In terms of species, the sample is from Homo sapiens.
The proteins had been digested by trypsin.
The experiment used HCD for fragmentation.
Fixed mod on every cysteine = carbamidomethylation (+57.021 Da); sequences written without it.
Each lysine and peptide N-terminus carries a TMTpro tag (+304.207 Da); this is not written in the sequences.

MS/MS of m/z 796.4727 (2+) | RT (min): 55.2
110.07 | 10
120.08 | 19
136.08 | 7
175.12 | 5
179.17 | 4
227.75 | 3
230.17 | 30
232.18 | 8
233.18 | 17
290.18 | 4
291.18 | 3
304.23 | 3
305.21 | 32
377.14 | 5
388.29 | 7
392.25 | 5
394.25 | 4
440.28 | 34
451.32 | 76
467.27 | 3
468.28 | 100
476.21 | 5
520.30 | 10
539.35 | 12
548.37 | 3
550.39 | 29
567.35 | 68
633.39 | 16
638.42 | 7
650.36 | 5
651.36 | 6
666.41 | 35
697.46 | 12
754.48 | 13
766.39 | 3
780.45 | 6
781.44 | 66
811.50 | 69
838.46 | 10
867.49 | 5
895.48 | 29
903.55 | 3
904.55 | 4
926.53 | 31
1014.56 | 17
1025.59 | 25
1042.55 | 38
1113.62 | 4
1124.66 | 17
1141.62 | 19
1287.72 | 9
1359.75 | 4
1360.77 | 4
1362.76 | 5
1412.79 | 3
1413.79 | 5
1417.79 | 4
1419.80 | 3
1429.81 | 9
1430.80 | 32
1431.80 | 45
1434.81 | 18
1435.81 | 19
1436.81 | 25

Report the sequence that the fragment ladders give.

With m/z 796.4727 and charge 2+, the precursor has a neutral mass of 1590.931 Da.

y ions read from the C-terminal end; the starting point is water plus a proton (19.018):
y1 451.32: +432.30 = K(+304.21)
y2 550.39: +99.07 = V
y3 697.46: +147.07 = F
y4 754.48: +57.02 = G
y5 811.50: +57.02 = G
y6 926.53: +115.03 = D
y7 1025.59: +99.06 = V
y8 1124.66: +99.07 = V
From: last y ion; to: whole peptide (MH+); difference: 467.28 = Y with the terminal +304.21

b series, reading in from the N-terminus, initial value a proton (1.007):
b1 468.28: +467.27 = Y with the terminal +304.21
b2 567.35: +99.07 = V
b3 666.41: +99.06 = V
b4 781.44: +115.03 = D
b5 838.46: +57.02 = G
b6 895.48: +57.02 = G
b7 1042.55: +147.07 = F
b8 1141.62: +99.07 = V
Last b -> MH+ - H2O (whole peptide): 432.31 = K(+304.21)

Spectrum assigned to YVVDGGFVK (calc. 1590.927 Da).

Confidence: almost certain, 99%
Ion assignments: 451.32 (y1); 550.39 (y2); 697.46 (y3); 754.48 (y4); 811.50 (y5); 926.53 (y6); 1025.59 (y7); 1124.66 (y8); 468.28 (b1); 567.35 (b2); 666.41 (b3); 781.44 (b4); 838.46 (b5); 895.48 (b6); 1042.55 (b7); 1141.62 (b8); 440.28 (a1); 539.35 (a2); 638.42 (a3); 867.49 (a6); 1014.56 (a7); 1113.62 (a8); 377.14 (int. DGGF); 120.08 (F immonium); 136.08 (Y immonium); 305.21 (cleaved tag)